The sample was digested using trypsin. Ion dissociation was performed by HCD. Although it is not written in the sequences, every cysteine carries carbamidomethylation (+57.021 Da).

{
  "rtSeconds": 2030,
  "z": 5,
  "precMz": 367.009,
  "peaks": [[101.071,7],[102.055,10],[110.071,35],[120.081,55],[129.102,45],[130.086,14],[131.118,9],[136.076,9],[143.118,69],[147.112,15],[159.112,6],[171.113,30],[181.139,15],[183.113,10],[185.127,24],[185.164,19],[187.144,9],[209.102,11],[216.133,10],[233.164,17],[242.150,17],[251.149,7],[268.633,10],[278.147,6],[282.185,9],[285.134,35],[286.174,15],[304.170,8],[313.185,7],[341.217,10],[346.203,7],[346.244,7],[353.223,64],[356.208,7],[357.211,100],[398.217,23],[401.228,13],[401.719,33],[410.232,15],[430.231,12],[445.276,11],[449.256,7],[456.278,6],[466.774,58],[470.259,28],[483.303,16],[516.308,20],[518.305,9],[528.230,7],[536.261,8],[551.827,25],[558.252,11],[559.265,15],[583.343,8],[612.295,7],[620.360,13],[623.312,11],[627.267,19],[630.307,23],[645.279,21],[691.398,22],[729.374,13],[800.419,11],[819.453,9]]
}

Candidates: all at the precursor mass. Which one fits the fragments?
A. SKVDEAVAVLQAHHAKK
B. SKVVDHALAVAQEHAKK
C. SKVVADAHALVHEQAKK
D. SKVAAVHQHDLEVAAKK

A - SKVDEAVAVLQAHHAKK. In terms of matched b and y ions, the counts are 17 for A, 6 for B, 4 for C and 3 for D.

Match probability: 99%
Peak labels: 101.071: Q immonium | 102.055: E immonium | 110.071: H immonium | 129.102: y1-H2O | 130.086: y1-NH3 | 147.112: y1 | 216.133: b2 | 242.150: internal AVA | 304.170: y14^5 | 313.185: internal LQA | 341.217: internal VLQ | 346.203: y6++ | 346.244: y3 | 401.719: y7-NH3++ | 410.232: y7++ | 430.231: b4 | 466.774: y8++ | 483.303: y4 | 516.308: y9++ | 551.827: y10++ | 559.265: b5 | 612.295: b6-H2O | 620.360: y5 | 630.307: b6 | 691.398: y6 | 729.374: b7 | 800.419: b8 | 819.453: y7